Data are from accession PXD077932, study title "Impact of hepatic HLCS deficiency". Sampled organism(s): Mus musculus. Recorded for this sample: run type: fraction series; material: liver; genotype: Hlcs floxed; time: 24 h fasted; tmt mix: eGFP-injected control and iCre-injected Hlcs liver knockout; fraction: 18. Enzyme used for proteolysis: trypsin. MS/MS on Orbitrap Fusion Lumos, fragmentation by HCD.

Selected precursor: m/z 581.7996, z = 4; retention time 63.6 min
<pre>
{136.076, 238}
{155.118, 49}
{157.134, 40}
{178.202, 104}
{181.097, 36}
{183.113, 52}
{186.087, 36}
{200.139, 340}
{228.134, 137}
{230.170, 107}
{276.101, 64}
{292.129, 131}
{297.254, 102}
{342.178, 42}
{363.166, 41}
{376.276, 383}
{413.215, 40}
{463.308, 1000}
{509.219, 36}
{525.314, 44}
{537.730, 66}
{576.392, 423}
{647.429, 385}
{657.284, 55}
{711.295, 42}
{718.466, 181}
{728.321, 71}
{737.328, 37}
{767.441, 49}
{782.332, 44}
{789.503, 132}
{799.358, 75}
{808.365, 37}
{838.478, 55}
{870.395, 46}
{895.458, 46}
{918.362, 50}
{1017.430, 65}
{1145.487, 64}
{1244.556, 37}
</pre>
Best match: NINADEAAAM(ox)GAVYQAAALSK(tmt), probability 99%
Modifications: oxidation on M10 and a TMT 6/10/11-plex tag on K21; Molecular formula: C96[13C]4H163N26[15N]O34S; Monoisotopic mass: 2323.1681 Da; Error: +0.5 ppm; Explained intensity: 84%; Order taken from the database: N1-I2, D5-E6, G11-A12, Y14-Q15
Fragment assignments: 463.308 y2 | 576.392 y3 | 647.429 y4 | 376.276 y1 | 200.139 a2 | 136.076 immonium Y | 718.466 y5 | 228.134 b2 | 789.503 y6 | 292.129 YQ internal | 230.170 cleaved tag | 799.358 b8 | 728.321 b7 | 1017.430 b10 | 276.101 AM(ox)G internal | 1145.487 b12 | 657.284 b6 | 870.395 b9 | 782.332 b8-NH3 | 342.178 b3 | 711.295 b7-NH3 | 363.166 YQA internal | 413.215 b4 | 1244.556 b13 | 186.087 NA internal